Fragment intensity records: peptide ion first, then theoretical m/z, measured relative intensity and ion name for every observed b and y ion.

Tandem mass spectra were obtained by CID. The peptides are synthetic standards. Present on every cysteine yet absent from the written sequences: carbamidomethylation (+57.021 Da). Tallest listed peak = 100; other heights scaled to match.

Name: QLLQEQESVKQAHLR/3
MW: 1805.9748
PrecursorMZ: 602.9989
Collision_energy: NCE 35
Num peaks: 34
175.12 4 y1
213.13 3 y3^2
242.15 14 b2
248.65 1 y4^2
288.20 3 y2
312.68 2 y5^2
355.23 7 b3
376.73 7 y6^2
425.26 8 y3
426.26 7 y7^2
469.78 16 y8^2
483.29 2 b4
496.30 4 y4
534.30 14 y9^2
592.32 27 b10^2
598.33 32 y10^2
612.34 1 b5
624.36 6 y5
656.35 1 b11^2
662.85 100 y11^2
691.87 1 b12^2
726.88 81 y12^2
740.39 1 b6
752.45 5 y6
760.40 1 b13^2
783.42 79 y13^2
816.94 5 b14^2
839.97 2 y14^2
851.52 5 y7
869.44 3 b7
938.55 3 y8
956.47 1 b8
1055.54 1 b9
1067.60 1 y9

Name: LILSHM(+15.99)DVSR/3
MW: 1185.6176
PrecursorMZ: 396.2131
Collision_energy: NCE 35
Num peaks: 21
175.12 1 y1
181.11 1 y3^2
227.18 9 b2
262.15 1 y2
312.14 1 y5^2
340.26 1 b3
356.20 1 b6^2
361.22 1 y3
380.67 4 y6^2
413.71 1 b7^2
424.19 7 y7^2
427.29 1 b4
463.24 1 b8^2
476.25 1 y4
480.73 100 y8^2
506.76 1 b9^2
537.27 6 y9^2
564.35 1 b5
623.28 1 y5
760.34 1 y6
847.37 1 y7

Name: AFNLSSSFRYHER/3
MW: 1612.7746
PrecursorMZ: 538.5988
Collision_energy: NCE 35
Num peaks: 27
175.12 2 y1
219.11 7 b2
221.11 1 y3^2
302.65 1 y4^2
304.16 1 y2
333.16 8 b3
441.22 1 y3
446.24 6 b4
454.23 4 y6^2
497.75 3 y7^2
533.27 3 b5
541.26 1 y8^2
584.78 44 y9^2
587.29 1 b10^2
604.28 2 y4
620.30 1 b6
641.32 24 y10^2
655.82 1 b11^2
698.34 100 y11^2
707.34 2 b7
720.34 3 b12^2
760.38 1 y5
771.88 4 y12^2
854.40 1 b8
907.45 1 y6
994.49 1 y7
1010.51 1 b9

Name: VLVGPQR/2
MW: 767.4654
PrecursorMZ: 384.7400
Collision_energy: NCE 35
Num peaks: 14
175.12 2 y1
213.16 57 b2
229.13 1 y4^2
278.66 32 y5^2
303.18 1 y2
312.23 16 b3
335.21 3 y6^2
369.25 6 b4
400.23 12 y3
457.25 43 y4
466.30 1 b5
556.32 100 y5
594.36 2 b6
669.40 2 y6

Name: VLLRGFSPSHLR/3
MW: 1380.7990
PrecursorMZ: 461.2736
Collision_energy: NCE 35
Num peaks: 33
175.12 6 y1
213.13 11 y3^2
213.16 11 b2
241.68 1 b4^2
256.65 1 y4^2
270.19 1 b5^2
288.20 5 y2
305.18 33 y5^2
326.24 1 b3
348.69 6 y6^2
387.24 3 b7^2
422.23 2 y7^2
425.26 13 y3
435.76 3 b8^2
450.74 1 y8^2
479.28 1 b9^2
482.34 1 b4
512.29 15 y4
528.79 4 y9^2
539.37 3 b5
547.81 2 b10^2
585.33 100 y10^2
604.35 3 b11^2
609.35 25 y5
641.87 39 y11^2
686.43 6 b6
696.38 3 y6
773.47 19 b7
843.45 1 y7
870.52 1 b8
900.47 1 y8
957.55 1 b9
1094.61 1 b10

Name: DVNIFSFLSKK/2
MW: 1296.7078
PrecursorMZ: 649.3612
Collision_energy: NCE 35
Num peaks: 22
215.10 7 b2
275.21 1 y2
329.15 31 b3
355.22 1 y6^2
362.24 6 y3
428.75 1 y7^2
442.23 14 b4
475.32 5 y4
485.29 3 y8^2
542.31 58 y9^2
589.30 3 b5
591.85 34 y10^2
622.39 8 y5
676.33 1 b6
709.42 31 y6
823.40 1 b7
856.49 100 y7
936.48 3 b8
969.58 19 y8
1023.51 2 b9
1083.62 19 y9
1151.61 1 b10

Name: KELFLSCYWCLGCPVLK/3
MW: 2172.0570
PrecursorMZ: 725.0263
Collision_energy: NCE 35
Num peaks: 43
228.66 1 y4^2
258.14 2 b2
260.20 5 y2
316.19 1 b5^2
337.19 1 y6^2
359.27 1 y3
371.23 4 b3
393.73 6 y7^2
439.73 1 b7^2
456.32 24 y4
473.75 14 y8^2
518.30 12 b4
521.26 2 b8^2
566.79 6 y9^2
614.30 25 b9^2
616.35 22 y5
631.38 29 b5
673.37 100 y6
694.31 45 b10^2
718.41 5 b6
728.33 1 y11^2
750.85 32 b11^2
771.85 23 y12^2
779.37 11 b12^2
786.45 52 y7
828.39 9 y13^2
859.38 15 b13^2
878.44 6 b7
901.92 7 y14^2
946.48 34 y8
957.44 16 b15^2
958.47 10 y15^2
1013.98 33 b16^2
1022.99 4 y16^2
1041.51 13 b8
1132.56 7 y9
1227.59 6 b9
1295.63 1 y10
1387.62 3 b10
1500.70 1 b11
1557.72 1 b12
1655.77 1 y13
1717.75 1 b13

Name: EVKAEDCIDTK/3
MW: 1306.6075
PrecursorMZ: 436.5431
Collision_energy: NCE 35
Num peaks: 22
147.11 4 y1
179.11 1 b3^2
182.10 1 y3^2
229.12 2 b2
238.64 14 y4^2
248.16 24 y2
318.65 29 y5^2
357.21 1 b3
363.19 100 y3
376.17 17 y6^2
416.68 2 b7^2
428.25 2 b4
440.69 1 y7^2
476.21 93 y8^2
476.27 93 y4
530.73 10 b9^2
540.26 15 y9^2
557.29 1 b5
636.30 18 y5
672.32 5 b6
751.33 4 y6
832.35 1 b7

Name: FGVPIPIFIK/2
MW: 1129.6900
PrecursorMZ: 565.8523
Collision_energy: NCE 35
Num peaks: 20
205.10 10 b2
260.20 4 y2
304.17 27 b3
309.20 1 y5^2
401.22 18 b4
407.27 3 y3
414.27 20 y7^2
463.81 21 y8^2
492.32 1 y9^2
514.30 8 b5
520.35 15 y4
611.36 2 b6
617.40 8 y5
724.44 3 b7
730.49 1 y6
827.54 100 y7
871.51 2 b8
926.61 1 y8
983.63 2 y9
984.59 2 b9

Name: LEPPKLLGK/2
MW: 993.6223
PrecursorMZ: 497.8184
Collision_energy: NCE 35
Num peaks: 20
147.11 1 y1
204.13 1 y2
243.13 10 b2
279.70 1 y5^2
283.17 1 b5^2
317.22 1 y3
328.23 1 y6^2
340.19 1 b3
376.76 100 y7^2
430.30 1 y4
437.24 1 b4
441.28 1 y8^2
558.40 1 y5
565.33 1 b5
655.45 2 y6
678.42 1 b6
752.50 34 y7
791.50 1 b7
848.52 1 b8
881.55 1 y8

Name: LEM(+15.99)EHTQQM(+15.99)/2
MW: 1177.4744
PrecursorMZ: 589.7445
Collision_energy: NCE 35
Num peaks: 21
166.05 5 y1
243.13 14 b2
294.11 24 y2
379.16 2 b6^2
390.17 4 b3
395.16 2 y6^2
422.17 12 y3
443.19 7 b7^2
468.68 15 y7^2
507.22 55 b8^2
519.21 15 b4
523.22 13 y4
533.20 15 y8^2
656.27 18 b5
660.28 14 y5
757.32 15 b6
789.32 9 y6
885.38 65 b7
936.35 24 y7
1013.44 100 b8
1065.40 1 y8